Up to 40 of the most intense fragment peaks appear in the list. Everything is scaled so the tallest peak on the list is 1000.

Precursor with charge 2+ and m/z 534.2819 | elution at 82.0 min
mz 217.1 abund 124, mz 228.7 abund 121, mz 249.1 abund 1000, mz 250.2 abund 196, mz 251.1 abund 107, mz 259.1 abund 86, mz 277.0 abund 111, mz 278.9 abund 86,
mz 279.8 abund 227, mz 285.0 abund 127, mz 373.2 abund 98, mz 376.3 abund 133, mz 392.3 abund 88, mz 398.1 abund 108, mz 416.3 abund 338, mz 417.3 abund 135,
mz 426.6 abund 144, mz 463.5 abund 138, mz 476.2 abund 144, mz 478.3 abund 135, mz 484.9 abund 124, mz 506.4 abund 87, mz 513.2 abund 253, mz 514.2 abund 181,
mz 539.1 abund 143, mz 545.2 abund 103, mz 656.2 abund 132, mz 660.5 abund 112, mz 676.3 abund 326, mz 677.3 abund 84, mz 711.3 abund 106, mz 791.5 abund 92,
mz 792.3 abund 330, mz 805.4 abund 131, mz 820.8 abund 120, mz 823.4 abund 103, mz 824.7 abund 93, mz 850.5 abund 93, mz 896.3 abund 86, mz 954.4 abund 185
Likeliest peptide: LYDFIHFL
Chance of being right: 0.99
Mods: none
Formula: C55H74N10O12
Calculated mass: 1066.5488 Da
Bonds covered: 6 of 7
Cleavage: one end was not made by the enzyme
Residues whose order the peaks leave open: F7-L8
What each peak is: 249.1: a2+, 259.1: b2-H2O+, 277.0: b2+, 278.9: y2+, 392.3: b3+, 398.1: y3-H2O+, 416.3: y3+, 539.1: b4+, 676.3: y5+, 677.3: y5+ isotope, 791.5: y6+, 954.4: y7+

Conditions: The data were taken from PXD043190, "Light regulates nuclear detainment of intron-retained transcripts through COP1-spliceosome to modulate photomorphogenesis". Species sampled: Arabidopsis thaliana. The sample: genotype: DCS5 overexpression (YFP tag); treatment: immunoprecipitation bait DCS5 (YFP tag). Digestion protease: trypsin. The instrument was Orbitrap Fusion, and the fragmentation method was HCD. Fragment masses are of low resolution, good to about 0.5 m/z.